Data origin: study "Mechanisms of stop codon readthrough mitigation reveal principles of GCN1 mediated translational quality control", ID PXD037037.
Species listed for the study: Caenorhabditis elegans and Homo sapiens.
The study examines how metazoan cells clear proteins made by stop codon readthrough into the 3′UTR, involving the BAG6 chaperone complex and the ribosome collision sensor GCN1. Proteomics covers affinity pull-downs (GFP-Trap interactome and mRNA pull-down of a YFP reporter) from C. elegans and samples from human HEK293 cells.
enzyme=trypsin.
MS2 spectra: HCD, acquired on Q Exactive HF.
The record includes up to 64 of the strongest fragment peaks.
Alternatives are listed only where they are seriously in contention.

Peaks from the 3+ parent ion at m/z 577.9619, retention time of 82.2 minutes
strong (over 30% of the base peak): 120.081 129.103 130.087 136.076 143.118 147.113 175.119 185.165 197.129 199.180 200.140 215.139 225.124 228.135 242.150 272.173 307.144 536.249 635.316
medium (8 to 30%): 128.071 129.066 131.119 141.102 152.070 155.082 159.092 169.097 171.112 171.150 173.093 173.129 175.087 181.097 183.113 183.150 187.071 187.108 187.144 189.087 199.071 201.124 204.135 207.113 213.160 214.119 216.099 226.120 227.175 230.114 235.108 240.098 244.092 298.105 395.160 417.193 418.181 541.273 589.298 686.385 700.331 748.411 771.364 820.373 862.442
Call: LQSQQDAVNLVTQC(cam)K (high)
Modifications: carbamidomethylation on C14
Elemental formula: C71H122N22O26S
Bond coverage: 9 of 14
Measured neutral mass: 1730.864 Da
Order not shown by the fragments: L1-Q2, S3-D6, T12-Q13
Labelled peaks: [(129.103, "y1-H2O"), (130.087, "y1-NH3"), (147.113, "y1"), (225.124, "b2-NH3"), (242.150, "b2"), (307.144, "y2"), (417.193, "y3-H2O"), (418.181, "y3-NH3"), (536.249, "y4"), (635.316, "y5"), (700.331, "b6"), (748.411, "y6"), (771.364, "b7"), (862.442, "y7")]